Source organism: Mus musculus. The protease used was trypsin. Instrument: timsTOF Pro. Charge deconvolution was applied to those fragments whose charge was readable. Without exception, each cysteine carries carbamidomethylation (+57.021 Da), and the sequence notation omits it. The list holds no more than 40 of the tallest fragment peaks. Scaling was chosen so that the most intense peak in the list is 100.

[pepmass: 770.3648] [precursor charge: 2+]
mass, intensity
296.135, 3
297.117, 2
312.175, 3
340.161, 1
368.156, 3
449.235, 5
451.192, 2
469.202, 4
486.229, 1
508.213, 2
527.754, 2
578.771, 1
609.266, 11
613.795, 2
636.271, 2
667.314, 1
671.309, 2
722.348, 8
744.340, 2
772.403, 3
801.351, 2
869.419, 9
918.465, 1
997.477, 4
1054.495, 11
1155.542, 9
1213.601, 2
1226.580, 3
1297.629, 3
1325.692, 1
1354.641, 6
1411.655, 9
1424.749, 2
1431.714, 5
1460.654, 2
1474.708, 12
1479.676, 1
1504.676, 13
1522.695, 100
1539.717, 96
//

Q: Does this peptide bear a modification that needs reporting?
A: The answer is no.

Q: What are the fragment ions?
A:
b4-H2O: 296.135
b4-NH3: 297.117
y2: 312.175
b5-NH3: 368.156
y3: 449.235
b6-NH3: 469.202
b6: 486.229
y8 2+: 527.754
y4: 609.266
y10 2+: 613.795
b8: 671.309
y5: 722.348
b9-NH3: 801.351
y6: 869.419
y7: 997.477
y8: 1054.495
y9: 1155.542
y10: 1226.580
y11: 1297.629
y12: 1354.641
y13: 1411.655
precursor: 1539.717

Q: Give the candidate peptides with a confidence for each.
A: QGGAATGQFLCHHR - 99%

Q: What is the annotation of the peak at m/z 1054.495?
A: The peak at m/z 1054.495 is assigned to y8, which represents the last 8 residues (GQFLCHHR), charge 1+.

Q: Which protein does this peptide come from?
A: 4-trimethylaminobutyraldehyde dehydrogenase (Aldh9a1, Q9JLJ2), residues 210 to 223.

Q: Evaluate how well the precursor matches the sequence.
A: By calculation the m/z is 770.3653, which means an error of -0.7 ppm.

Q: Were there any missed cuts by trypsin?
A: The peptide contains none.